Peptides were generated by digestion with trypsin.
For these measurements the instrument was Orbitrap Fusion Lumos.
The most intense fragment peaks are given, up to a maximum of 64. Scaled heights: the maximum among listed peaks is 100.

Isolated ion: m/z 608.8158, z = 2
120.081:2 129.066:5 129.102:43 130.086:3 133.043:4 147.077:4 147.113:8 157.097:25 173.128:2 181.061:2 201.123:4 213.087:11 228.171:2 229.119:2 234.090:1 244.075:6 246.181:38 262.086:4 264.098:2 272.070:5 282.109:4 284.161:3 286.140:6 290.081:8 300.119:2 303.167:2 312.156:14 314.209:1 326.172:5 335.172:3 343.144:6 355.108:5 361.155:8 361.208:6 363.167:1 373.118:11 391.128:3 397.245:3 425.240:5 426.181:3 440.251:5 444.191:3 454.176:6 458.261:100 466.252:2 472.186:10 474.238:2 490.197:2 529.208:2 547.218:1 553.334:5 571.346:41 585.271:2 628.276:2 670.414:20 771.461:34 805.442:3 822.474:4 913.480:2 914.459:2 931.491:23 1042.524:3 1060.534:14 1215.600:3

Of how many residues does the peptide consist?
Its length is 11 residues.

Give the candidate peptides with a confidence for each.
GVEC[Carbamidomethyl]TVLPDVK
ID confidence: 99%

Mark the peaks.
a2 129.10; y1-NH3 130.09; C(cam) immonium 133.04; y1 147.11; b2 157.10; internal-TV-CO 173.13; internal-TV 201.12; internal-PD 213.09; y2-H2O 228.17; internal-VE 229.12; internal-C[Carbamidomethyl]T-CO 234.09; internal-C[Carbamidomethyl]T-H2O 244.08; y2 246.18; internal-C[Carbamidomethyl]T 262.09; internal-EC[Carbamidomethyl]-H2O 272.07; b3 286.14; internal-EC[Carbamidomethyl] 290.08; internal-PDV 312.16; internal-TVL 314.21; internal-LPD 326.17; internal-C[Carbamidomethyl]TV-H2O 343.14; internal-C[Carbamidomethyl]TV 361.16; y3 361.21; internal-EC[Carbamidomethyl]T-H2O 373.12; internal-EC[Carbamidomethyl]T 391.13; internal-VLPD 425.24; y4-H2O 440.25; y4 458.26; y8^2 466.25; internal-C[Carbamidomethyl]TVL 474.24; internal-VEC[Carbamidomethyl]T 490.20; b5-H2O 529.21; b5 547.22; y5-H2O 553.33; y5 571.35; b6-H2O 628.28; y6 670.41; y7 771.46; y8-H2O 913.48; y8-NH3 914.46; y8 931.49; y9-H2O 1042.52; y9 1060.53

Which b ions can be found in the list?
b2, b3 and b5.

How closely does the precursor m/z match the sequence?
Calculated m/z: 608.8157; error: +0.1 ppm.